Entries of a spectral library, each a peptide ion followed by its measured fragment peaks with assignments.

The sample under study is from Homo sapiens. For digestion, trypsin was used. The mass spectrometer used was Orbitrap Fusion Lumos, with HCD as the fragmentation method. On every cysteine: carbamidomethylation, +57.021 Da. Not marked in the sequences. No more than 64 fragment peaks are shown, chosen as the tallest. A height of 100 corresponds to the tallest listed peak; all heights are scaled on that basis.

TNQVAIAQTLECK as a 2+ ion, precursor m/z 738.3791
120.081/3; 129.066/4; 129.102/3 <y1-H2O>; 147.113/4 <y1>; 198.087/2 <b2-H2O>; 199.071/3 <b2-NH3>; 200.139/8 <int QV-CO>; 216.098/21 <b2>; 228.134/5 <int QV>; 233.124/6
233.165/6; 243.109/8 <int NQ>; 248.160/3; 261.160/4; 299.171/3 <int QVA>; 307.143/18 <y2>; 326.146/3 <b3-H2O>; 327.130/11 <b3-NH3>; 342.177/4 <int NQV>; 344.156/47 <b3>
367.233/3; 370.172/2; 376.219/2; 381.177/9 <y6-NH3++>; 395.229/2; 398.203/8; 415.193/2; 415.229/5 <a4>; 418.175/7 <y3-H2O>; 425.214/3 <y7++>
426.198/7 <b4-NH3>; 436.186/12 <y3>; 443.225/15 <b4>; 469.240/3; 480.209/3; 489.303/3; 496.251/3 <b5-H2O>; 497.236/6 <b5-NH3>; 514.262/9 <b5>; 549.270/8 <y4>
582.326/2; 598.353/3; 610.322/2 <b6-NH3>; 621.829/10 <y11-H2O++>; 627.347/3 <b6>; 650.318/15 <y5>; 727.398/3; 760.363/3 <y6-H2O>; 761.351/7 <y6-NH3>; 778.376/14 <y6>
831.403/2 <y7-H2O>; 849.413/65 <y7>; 958.529/2; 962.497/44 <y8>; 1015.522/3 <y9-H2O>; 1033.534/100 <y9>; 1086.586/2; 1087.623/3; 1132.602/36 <y10>; 1200.714/3
1215.630/4; 1243.637/5 <y11-NH3>; 1260.661/10 <y11>; 1368.648/3
Confidence in the match: very high

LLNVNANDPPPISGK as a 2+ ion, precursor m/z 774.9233
110.071/6; 114.689/4; 114.758/4; 122.212/4; 122.242/4; 129.102/10 <y1-H2O>; 130.494/5; 130.566/5; 130.622/5; 133.042/5
139.603/4; 139.647/4; 147.112/7 <y1>; 149.967/4; 161.255/5; 162.078/5; 173.673/4; 173.926/5; 175.119/7; 178.284/33
186.123/10 <y2-H2O>; 187.848/6; 188.112/4; 188.125/5; 197.690/4; 199.180/16 <a2>; 204.134/7 <y2>; 214.118/9 <int NV>; 217.136/5; 222.151/5
222.165/4; 222.248/4; 227.175/12 <b2>; 242.150/5; 242.543/5; 242.643/5; 242.701/4; 245.131/7; 279.962/4; 291.166/15 <y3>
325.681/5; 334.855/4; 341.218/23 <b3>; 403.827/4; 412.290/9 <a4>; 440.284/6 <b4>; 461.124/4; 492.278/4 <int PPPIS>; 501.302/12 <y5>; 502.098/6
522.300/6; 598.355/17 <y6>; 677.399/11 <y7-H2O>; 695.408/100 <y7>; 695.471/7; 697.367/5; 731.415/6; 753.336/8; 924.478/7 <y9>; 1003.504/6
1018.474/5; 1109.557/14 <y11>; 1209.618/6; 1304.609/5
Confidence in the match: very high

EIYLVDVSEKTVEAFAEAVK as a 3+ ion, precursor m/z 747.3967
114.524/9; 114.595/10; 120.080/29 <imm F>; 122.032/11; 129.102/37 <y1-H2O>; 130.303/11; 130.432/9; 136.075/76 <imm Y>; 140.143/19; 147.112/14 <y1>
149.584/9; 149.591/9; 149.726/9; 149.983/11; 149.992/13; 150.001/18; 150.020/17; 150.030/10; 187.619/10; 197.128/21
215.138/100 <a2>; 243.133/34 <b2>; 249.159/18 <int IY-CO>; 277.154/16 <int IY>; 289.095/9; 317.217/16 <y3>; 325.092/9; 388.186/43 <b3-H2O>; 406.197/18 <b3>; 501.270/28 <b4-H2O>
517.300/10 <y5>; 559.272/9; 600.342/15 <b5-H2O>; 704.869/19 <y13++>; 704.992/9; 735.402/24 <y7>; 752.766/11; 754.402/36 <y14++>; 785.762/9; 811.915/58 <y15++>
812.417/79 <y15++ iso1>; 814.228/9; 814.432/10 <b7-H2O>; 861.451/92 <y16++>; 864.446/59 <y8>; 871.793/11; 872.129/24; 908.987/10 <y17-H2O++>; 917.992/46 <y17++>; 962.112/10
963.517/16 <y9>; 983.343/10; 993.375/13; 999.523/89 <y18++>; 1045.552/13; 1064.563/22 <y10>; 1069.546/12; 1145.929/9; 1192.648/14 <y11>; 1209.269/10
1232.728/10; 1282.707/13; 1408.724/10 <y13>; 1409.729/10 <y13 iso1>
Confidence in the match: very high

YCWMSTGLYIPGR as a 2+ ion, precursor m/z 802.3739
120.080/4; 129.102/4; 136.075/14 <imm Y>; 159.091/7 <imm W>; 175.118/6 <y1>; 178.282/19; 181.097/11; 199.180/4; 200.139/5; 201.122/4
228.134/13; 233.128/12; 233.164/4; 261.123/19; 261.159/4; 278.150/5; 282.182/3; 292.129/7; 296.106/3 <a2>; 315.166/8
324.101/17 <b2>; 329.193/28 <y3>; 361.186/5; 389.181/100; 391.197/4; 414.234/4; 419.171/5; 442.276/5 <y4>; 443.228/5; 460.255/14
463.685/8; 476.213/3; 488.250/34; 497.759/4; 503.225/5; 510.179/7 <b3>; 524.282/6; 542.293/8; 557.271/7; 571.287/5
575.283/12; 586.330/3; 605.340/7 <y5>; 662.311/8; 670.354/9; 671.310/4; 688.369/5; 759.327/4; 775.445/10 <y7>; 784.452/9
785.385/11; 820.071/4; 823.420/3; 828.385/23; 876.493/8 <y8>; 911.471/3; 926.363/6; 963.526/17 <y9>; 977.488/4; 994.507/3
1094.566/14 <y10>; 1108.583/4; 1229.601/4; 1280.643/17 <y11>
Confidence in the match: very high

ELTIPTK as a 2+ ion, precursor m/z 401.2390
110.071/3; 120.081/2; 129.066/3; 129.102/8 <y1-H2O>; 130.086/4 <y1-NH3>; 136.076/15; 141.066/2; 141.102/3; 147.113/18 <y1>; 157.133/7
158.092/3; 169.133/3; 171.113/5 <int PT-CO>; 175.086/9; 175.119/8; 183.149/7 <int IP-CO>; 185.092/2; 185.128/2; 187.144/15; 197.128/20
199.107/11 <int PT>; 199.180/2; 207.113/11; 211.144/2 <int IP>; 212.103/3; 213.087/3; 215.139/24 <a2>; 217.118/2; 219.113/2; 225.123/6 <b2-H2O>
229.129/4; 230.150/4 <y2-H2O>; 235.107/2; 243.134/4 <b2>; 246.181/2; 248.160/18 <y2>; 255.145/3; 258.145/4; 272.172/3; 298.175/2
308.160/5; 326.171/9 <b3-H2O>; 327.203/8 <y3-H2O>; 330.141/2; 345.213/100 <y3>; 359.241/3; 365.697/7; 371.239/2; 383.167/2; 384.151/4
393.249/16; 418.995/7; 458.300/8 <y4>; 459.309/2; 506.271/2; 508.251/2; 518.308/9; 559.345/13 <y5>; 569.336/2; 571.392/2
617.350/3; 633.335/15; 755.403/2; 756.407/3
Confidence in the match: very high

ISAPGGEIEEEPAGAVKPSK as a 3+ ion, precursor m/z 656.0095
129.102/15 <y1-H2O>; 133.042/19; 173.128/21 <a2>; 175.118/14; 183.112/33 <b2-H2O>; 201.123/20 <b2>; 232.074/8; 254.149/32 <b3-H2O>; 272.160/7 <b3>; 289.161/8
303.111/12; 311.171/8; 319.107/9; 331.197/30 <y3>; 341.145/16 <int PGGE>; 341.182/9; 343.143/20; 372.134/7; 388.229/8; 390.143/10
396.224/7 <int PAGAV>; 427.758/38 <y9++>; 454.229/11 <int PGGEI>; 459.292/14 <y4>; 483.268/9; 485.283/18; 546.749/7; 558.358/7 <y5>; 565.624/36 <y17+++>; 583.272/8 <int PGGEIE>
589.302/7 <y18+++>; 589.637/11 <y18+++ iso1>; 628.103/12; 646.840/9; 664.339/8; 666.306/7; 686.418/16 <y7>; 689.375/10; 712.315/8; 721.362/29
738.341/7; 757.456/9 <y8>; 776.403/17; 780.331/7; 799.407/14 <y16++>; 808.395/56; 841.359/13; 847.441/17; 847.933/100 <y17++>; 851.367/9
854.509/47 <y9>; 861.429/7; 879.432/49; 883.450/20 <y18++>; 912.397/7; 926.416/25; 926.969/17 <y19++>; 950.466/36; 953.435/10; 1110.500/13
1112.596/8 <y11>; 1197.536/8; 1198.538/8; 1241.636/10 <y12>
Confidence in the match: very high